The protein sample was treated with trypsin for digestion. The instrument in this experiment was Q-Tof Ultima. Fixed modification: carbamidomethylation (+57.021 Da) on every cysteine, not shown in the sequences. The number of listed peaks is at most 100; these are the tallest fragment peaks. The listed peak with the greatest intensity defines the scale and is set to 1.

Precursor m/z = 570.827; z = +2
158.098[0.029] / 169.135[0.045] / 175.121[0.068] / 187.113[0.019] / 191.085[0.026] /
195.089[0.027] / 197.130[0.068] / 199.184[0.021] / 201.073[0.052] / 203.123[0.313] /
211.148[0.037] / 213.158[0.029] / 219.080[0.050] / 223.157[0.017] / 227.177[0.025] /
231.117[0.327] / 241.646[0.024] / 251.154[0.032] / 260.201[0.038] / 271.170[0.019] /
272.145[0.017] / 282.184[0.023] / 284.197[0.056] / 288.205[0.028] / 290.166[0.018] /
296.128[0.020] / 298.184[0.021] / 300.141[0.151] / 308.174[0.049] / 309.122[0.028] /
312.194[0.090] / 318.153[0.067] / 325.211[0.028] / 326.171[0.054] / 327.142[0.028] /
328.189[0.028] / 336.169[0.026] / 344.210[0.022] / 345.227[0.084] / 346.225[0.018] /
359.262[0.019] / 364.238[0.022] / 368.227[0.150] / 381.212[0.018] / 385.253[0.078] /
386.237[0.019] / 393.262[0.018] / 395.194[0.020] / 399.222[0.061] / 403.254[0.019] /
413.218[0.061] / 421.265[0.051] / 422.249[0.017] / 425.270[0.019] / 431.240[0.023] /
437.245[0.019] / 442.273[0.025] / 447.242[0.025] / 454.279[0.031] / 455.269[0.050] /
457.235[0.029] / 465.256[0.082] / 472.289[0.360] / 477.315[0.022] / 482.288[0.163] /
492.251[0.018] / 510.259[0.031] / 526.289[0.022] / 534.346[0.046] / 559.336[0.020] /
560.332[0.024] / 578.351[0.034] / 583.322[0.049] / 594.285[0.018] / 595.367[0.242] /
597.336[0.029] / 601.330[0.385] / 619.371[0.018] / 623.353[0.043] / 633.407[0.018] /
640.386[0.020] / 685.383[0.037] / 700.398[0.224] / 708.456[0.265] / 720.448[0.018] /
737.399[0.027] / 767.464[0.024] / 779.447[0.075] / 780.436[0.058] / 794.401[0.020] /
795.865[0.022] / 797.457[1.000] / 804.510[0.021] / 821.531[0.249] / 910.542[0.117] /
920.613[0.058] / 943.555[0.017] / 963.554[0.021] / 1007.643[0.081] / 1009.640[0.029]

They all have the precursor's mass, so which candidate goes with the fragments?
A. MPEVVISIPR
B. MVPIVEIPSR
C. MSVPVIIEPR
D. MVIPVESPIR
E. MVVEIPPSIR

The answer is MVIPVESPIR, option D. Matched b and y ions by option: 4 for A, 7 for B, 4 for C, 12 for D and 6 for E.

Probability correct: 99%
Assignments: y1+ (175.12), y2+ (288.21), y3+ (385.25), y4+ (472.29), y5+ (601.33), y6+ (700.40), y7+ (797.46), y7++ (399.22), y8+ (910.54), y9+ (1009.64), b2+ (231.12), b3+ (344.21), y1-NH3+ (158.10), y2-NH3+ (271.17), y3-NH3+ (368.23), y4-H2O+ (454.28), y4-NH3+ (455.27), y5-H2O+ (583.32), y7-H2O+ (779.45), y7-NH3+ (780.44), y8-NH3++ (447.24), a2+ (203.12), internal-PV-CO (169.14), internal-PV (197.13), internal-IP (211.15), internal-VI (213.16), internal-PVE (326.17), internal-PVESP (510.26)